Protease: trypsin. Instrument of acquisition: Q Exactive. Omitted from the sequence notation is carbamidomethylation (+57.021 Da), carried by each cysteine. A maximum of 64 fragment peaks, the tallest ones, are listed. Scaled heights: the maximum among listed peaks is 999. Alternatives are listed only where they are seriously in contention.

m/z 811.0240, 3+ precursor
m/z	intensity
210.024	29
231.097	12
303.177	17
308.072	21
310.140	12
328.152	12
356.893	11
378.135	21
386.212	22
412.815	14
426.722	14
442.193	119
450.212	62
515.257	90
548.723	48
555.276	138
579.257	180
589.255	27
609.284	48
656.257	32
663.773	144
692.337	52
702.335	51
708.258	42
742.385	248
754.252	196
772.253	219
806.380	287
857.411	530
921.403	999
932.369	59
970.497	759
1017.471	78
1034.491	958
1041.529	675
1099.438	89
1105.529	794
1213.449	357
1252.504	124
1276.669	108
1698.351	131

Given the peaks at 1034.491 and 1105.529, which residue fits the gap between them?
The step is 71.038; alanine (A) has residue mass 71.037 and matches it.

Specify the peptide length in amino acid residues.
Peptide length = 20 residues.

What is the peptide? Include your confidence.
1) TEM(ox)CSFPTENLAIDNIEM(ox)QR (prob. 0.99)

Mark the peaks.
m/z 303.177: y2
m/z 450.212: y3
m/z 579.257: y4
m/z 692.337: y5
m/z 806.380: y6
m/z 921.403: y7
m/z 1034.491: y8
m/z 1105.529: y9
m/z 231.097: b2
m/z 378.135: b3
m/z 1213.449: b10
m/z 386.212: y3-64
m/z 515.257: y4-64
m/z 742.385: y6-64
m/z 857.411: y7-64
m/z 970.497: y8-64
m/z 1017.471: y8-17
m/z 1041.529: y9-64
m/z 754.252: b6-18
m/z 308.072: internal-M(ox)C
m/z 442.193: internal-PTEN
m/z 555.276: internal-PTENL